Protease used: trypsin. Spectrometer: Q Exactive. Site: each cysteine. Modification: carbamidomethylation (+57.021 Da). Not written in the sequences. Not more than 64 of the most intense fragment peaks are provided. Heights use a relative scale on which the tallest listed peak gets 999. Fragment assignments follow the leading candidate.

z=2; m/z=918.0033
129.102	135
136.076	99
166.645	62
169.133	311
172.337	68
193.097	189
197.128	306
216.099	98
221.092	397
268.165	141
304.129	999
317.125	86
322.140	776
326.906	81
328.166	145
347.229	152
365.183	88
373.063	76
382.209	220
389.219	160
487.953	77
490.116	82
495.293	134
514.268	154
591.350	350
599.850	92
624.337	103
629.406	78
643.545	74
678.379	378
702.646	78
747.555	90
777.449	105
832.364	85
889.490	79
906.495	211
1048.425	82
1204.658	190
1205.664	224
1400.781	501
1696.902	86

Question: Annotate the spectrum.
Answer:
  129.102 y1-H2O+
  136.076 imm(Y)
  169.133 PV-CO internal
  193.097 a2+
  197.128 PV internal
  221.092 b2+
  268.165 PVA internal
  304.129 b3-H2O+
  322.140 b3+
  347.229 y3+
  382.209 PVAN internal
  495.293 PVANI internal
  514.268 b5-H2O+
  591.350 y5+
  624.337 PVANIE internal
  678.379 y6+
  777.449 y7+
  889.490 y16++
  906.495 y8+
  1204.658 y11+
  1205.664 y11+ 13C
  1400.781 y13+

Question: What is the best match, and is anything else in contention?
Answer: GYTIPVANIEVSPFTVK
Est. probability: 99%
Close rivals: none in contention